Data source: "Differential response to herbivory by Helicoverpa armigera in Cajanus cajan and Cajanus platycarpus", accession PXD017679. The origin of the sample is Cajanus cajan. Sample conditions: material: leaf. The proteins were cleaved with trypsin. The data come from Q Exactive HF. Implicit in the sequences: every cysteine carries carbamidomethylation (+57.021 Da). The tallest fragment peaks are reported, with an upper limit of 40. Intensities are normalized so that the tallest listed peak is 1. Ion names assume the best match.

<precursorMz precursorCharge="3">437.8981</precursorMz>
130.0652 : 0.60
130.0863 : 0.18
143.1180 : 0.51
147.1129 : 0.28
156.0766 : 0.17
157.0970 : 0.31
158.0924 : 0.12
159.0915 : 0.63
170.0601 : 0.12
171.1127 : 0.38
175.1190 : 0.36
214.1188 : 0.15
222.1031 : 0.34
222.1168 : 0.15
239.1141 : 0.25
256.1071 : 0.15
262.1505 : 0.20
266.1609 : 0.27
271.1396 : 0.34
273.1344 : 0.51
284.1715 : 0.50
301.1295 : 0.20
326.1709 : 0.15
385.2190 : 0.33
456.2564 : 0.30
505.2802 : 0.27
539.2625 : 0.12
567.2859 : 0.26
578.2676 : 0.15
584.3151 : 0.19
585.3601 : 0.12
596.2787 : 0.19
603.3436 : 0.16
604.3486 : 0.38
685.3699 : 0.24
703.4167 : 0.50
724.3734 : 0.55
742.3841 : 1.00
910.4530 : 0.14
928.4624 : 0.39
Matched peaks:
742.3841 → y7+
159.0915 → immonium W
724.3734 → y7-H2O+
273.1344 → internal NW-CO
143.1180 → a2+
284.1715 → y2+
928.4624 → y8+
171.1127 → b2+
271.1396 → internal GVN
385.2190 → y3+
157.0970 → internal GV
456.2564 → y4+
147.1129 → y1+
266.1609 → y2-H2O+
567.2859 → y5-NH3+
239.1141 → internal TH
301.1295 → internal NW
584.3151 → y5+
130.0863 → y1-NH3+
214.1188 → internal VN
Putative IDs:
- LGVNWGTQATHK (99%)
Modifications: none | Chemical formula: C58H90N18O17 | Precursor mass error: -0.5 ppm | Explained intensity: 62% | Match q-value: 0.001 | Source protein: glucan endo-1,3-beta-D-glucosidase (KK1_018355, A0A151T9Q8) | Residues: 25-36 | Measured neutral mass: 1310.672 Da | Peptide ends: one end was not made by the enzyme | Stretches of unproven order: L1-G2, V3-N4, G6-T7